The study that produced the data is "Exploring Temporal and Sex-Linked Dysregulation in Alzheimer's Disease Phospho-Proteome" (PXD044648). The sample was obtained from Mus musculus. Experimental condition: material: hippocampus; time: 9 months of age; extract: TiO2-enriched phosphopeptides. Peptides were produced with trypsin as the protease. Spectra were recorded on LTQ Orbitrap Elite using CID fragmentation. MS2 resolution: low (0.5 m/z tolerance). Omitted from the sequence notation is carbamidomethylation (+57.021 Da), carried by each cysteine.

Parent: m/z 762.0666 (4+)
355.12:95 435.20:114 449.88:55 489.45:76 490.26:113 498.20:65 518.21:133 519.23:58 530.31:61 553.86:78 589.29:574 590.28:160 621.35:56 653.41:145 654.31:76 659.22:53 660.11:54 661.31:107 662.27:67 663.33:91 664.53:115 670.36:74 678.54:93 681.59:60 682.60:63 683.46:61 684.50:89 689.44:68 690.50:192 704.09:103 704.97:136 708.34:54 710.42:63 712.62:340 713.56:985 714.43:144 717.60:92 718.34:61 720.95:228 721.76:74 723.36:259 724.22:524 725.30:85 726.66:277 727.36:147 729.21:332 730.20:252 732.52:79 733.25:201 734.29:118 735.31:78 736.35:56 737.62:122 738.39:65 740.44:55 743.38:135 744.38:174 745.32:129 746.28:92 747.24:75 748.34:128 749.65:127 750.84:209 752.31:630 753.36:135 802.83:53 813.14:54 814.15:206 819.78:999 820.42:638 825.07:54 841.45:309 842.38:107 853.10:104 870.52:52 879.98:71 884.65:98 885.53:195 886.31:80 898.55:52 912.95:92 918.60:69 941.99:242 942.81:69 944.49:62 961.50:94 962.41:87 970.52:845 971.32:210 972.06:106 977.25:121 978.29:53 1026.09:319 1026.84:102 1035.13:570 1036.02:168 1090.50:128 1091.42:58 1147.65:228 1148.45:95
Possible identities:
1. MCVVVYPQEGNSGAEET[Phospho]TDDLEEQHK - 0.50
2. MCVVVYPQEGNSGAEETT[Phospho]DDLEEQHK - 0.35
3. MCVVVYPQEGNS[Phospho]GAEETTDDLEEQHK - 0.15
Same sequence; the site is what is uncertain.
Interpreted peaks under the best match:
* 490.26 = b4+
* 589.29 = b5+
* 590.28 = b5+ iso1
* 670.36 = y5+
* 690.50 = y18+++
* 752.31 = b6+
* 753.36 = b6+ iso1
* 819.78 = y21+++
* 841.45 = y14++
* 898.55 = y7+
* 941.99 = y16++
* 970.52 = y17++
* 1035.13 = y18++
* 1147.65 = y20++